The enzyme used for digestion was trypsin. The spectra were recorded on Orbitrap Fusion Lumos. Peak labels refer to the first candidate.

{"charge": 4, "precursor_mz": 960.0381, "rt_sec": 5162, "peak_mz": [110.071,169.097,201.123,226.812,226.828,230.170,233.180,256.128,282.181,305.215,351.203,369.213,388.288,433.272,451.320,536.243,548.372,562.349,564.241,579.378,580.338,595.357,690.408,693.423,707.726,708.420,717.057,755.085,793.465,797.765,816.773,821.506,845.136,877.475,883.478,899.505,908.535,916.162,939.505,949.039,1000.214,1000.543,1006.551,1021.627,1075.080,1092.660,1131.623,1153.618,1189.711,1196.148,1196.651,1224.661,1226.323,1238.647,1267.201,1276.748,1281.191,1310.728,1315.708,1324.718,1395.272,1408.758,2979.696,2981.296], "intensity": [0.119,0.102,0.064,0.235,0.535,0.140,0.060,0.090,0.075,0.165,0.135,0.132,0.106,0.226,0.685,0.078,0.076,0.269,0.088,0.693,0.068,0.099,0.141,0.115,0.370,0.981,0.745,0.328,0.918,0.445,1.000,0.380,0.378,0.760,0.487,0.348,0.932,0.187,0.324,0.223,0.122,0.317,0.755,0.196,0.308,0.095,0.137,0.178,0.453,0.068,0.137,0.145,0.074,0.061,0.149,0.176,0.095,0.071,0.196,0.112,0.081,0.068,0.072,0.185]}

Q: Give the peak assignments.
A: 451.320 = y1 +K(+304.21); 579.378 = y2 +Q; 708.420 = y3 +E; 821.506 = y4 +I; 908.535 = y5 +S; 1021.627 = y6 +I; 1092.660 = y7 +A; 1189.711 = y8 +P; 595.357 = y8^2; 1276.748 = y9 +S; 433.272 = b1 +(+304.21)-Q; 580.338 = b2 +F; 693.423 = b3 +L; 1153.618 = b7; 793.465 = b8^2 +K(+304.21); 899.505 = b10^2 +PD; 949.039 = b11^2 +V; 1006.551 = b12^2 +D; 1075.080 = b13^2 +H; 717.057 = b13^3; 1131.623 = b14^2 +I; 1196.148 = b15^2 +E; 797.765 = b15^3; 1224.661 = b16^2 +G; 816.773 = b16^3; 1281.191 = b17^2 +L; 1324.718 = b18^2 +S; 883.478 = b18^3; 1408.758 = b20^2 +PA; 939.505 = b20^3; 562.349 = y2-NH3; 690.408 = y3-H2O; 1315.708 = b18-H2O^2; 169.097 = internal PA; 201.123 = internal LS; 256.128 = internal SPA; 282.181 = internal PAI; 369.213 = internal LSPA; 564.241 = internal PDVDH; 110.071 = Imm-H; 305.215 = intact tag; 1196.651 = b15^2 isotope

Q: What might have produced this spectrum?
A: (+304.21)-QFLSLMEK(+304.21)PDVDHIEGLSPAISIEQK(+304.21) (very high, 99%)

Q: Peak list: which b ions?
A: b1, b2, b3, b7, b8, b10, b11, b12, b13, b14, b15, b16, b17, b18 and b20.

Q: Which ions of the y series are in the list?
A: y1, y2, y3, y4, y5, y6, y7, y8 and y9.